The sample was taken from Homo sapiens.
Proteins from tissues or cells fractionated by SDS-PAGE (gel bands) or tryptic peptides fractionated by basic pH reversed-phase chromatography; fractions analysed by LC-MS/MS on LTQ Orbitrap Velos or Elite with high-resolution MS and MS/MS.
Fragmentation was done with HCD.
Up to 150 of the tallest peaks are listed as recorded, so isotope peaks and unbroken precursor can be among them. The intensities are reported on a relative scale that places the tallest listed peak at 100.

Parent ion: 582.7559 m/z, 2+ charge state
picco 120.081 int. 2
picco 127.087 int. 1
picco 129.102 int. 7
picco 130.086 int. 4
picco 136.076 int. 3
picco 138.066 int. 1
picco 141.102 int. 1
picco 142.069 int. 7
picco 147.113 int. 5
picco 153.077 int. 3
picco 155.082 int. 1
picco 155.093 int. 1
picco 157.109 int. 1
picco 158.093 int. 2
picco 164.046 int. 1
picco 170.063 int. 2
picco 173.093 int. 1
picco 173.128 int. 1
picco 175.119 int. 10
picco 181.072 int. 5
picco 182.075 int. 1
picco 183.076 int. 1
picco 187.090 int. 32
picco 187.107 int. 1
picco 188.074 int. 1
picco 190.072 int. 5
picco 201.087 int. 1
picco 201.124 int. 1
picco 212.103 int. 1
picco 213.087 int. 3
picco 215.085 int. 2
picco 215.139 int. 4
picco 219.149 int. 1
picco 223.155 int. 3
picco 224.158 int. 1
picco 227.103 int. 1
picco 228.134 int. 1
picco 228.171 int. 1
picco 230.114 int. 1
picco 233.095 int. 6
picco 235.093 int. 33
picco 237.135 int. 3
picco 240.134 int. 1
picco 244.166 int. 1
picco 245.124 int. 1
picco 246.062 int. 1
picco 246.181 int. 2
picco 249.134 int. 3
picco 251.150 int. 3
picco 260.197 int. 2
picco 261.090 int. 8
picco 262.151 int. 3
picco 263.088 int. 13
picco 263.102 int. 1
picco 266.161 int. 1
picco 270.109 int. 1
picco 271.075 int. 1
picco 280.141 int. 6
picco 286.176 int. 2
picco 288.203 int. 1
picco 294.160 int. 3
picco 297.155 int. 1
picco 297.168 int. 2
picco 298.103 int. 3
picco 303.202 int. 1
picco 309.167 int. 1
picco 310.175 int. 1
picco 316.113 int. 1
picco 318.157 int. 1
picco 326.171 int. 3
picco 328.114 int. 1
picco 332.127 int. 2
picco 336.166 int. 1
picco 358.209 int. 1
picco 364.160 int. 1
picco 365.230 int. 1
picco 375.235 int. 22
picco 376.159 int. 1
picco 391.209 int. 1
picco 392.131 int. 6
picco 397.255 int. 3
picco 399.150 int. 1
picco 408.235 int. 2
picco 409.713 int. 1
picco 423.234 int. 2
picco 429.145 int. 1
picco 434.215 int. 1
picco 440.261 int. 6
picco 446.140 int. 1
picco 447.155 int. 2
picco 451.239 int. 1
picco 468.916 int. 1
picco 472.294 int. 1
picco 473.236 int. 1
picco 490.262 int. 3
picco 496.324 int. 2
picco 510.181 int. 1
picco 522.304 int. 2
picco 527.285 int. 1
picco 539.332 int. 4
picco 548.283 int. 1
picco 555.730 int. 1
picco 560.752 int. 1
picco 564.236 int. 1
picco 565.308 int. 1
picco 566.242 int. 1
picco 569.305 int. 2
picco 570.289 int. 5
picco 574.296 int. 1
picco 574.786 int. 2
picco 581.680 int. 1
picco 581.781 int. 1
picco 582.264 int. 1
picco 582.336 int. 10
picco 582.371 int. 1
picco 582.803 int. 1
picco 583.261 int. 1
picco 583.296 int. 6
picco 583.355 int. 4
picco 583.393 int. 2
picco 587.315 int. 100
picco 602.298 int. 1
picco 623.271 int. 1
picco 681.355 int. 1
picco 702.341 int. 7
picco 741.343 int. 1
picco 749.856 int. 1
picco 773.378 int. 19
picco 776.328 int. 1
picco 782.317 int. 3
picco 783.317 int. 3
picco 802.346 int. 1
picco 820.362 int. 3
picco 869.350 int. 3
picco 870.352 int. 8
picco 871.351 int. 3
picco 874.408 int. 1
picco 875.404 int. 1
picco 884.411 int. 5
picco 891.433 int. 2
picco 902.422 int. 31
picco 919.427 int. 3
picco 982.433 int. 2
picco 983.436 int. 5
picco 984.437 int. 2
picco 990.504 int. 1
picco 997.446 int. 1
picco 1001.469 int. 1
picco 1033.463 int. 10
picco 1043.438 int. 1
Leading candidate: MMEADPDLSR
Chance of being right: 0.99
Close rivals: n/a
PTMs: none
Error: +1.8 ppm
Matched intensity: 55%
Bond coverage: 9 of 9
From protein: Schlafen family member 5 (SLFN5, Q08AF3)
Precursor neutral mass: 1163.497 Da
Annotated peaks: 157.109 [y1-H2O]; 158.093 [y1-NH3]; 173.093 [EA-CO internal]; 173.128 [LS-CO internal]; 175.119 [y1]; 183.076 [EA-H2O internal]; 201.087 [EA internal]; 201.124 [LS internal]; 213.087 [DP internal]; 233.095 [ME-CO internal]; 235.093 [a2]; 245.124 [y2-NH3]; 261.090 [ME internal]; 262.151 [y2]; 263.088 [b2]; 294.160 [y5(2+)]; 298.103 [EAD-H2O internal]; 316.113 [EAD internal]; 326.171 [PDL internal]; 328.114 [DPD internal]; 332.127 [MEA internal]; 358.209 [y3-NH3]; 375.235 [y3]; 392.131 [b3]; 399.150 [ADPD internal]; 447.155 [MEAD internal]; 473.236 [y4-NH3]; 490.262 [y4]; 569.305 [y5-H2O]; 570.289 [y5-NH3]; 587.315 [y5]; 702.341 [y6]; 773.378 [y7]; 884.411 [y8-H2O]; 902.422 [y8]; 1033.463 [y9]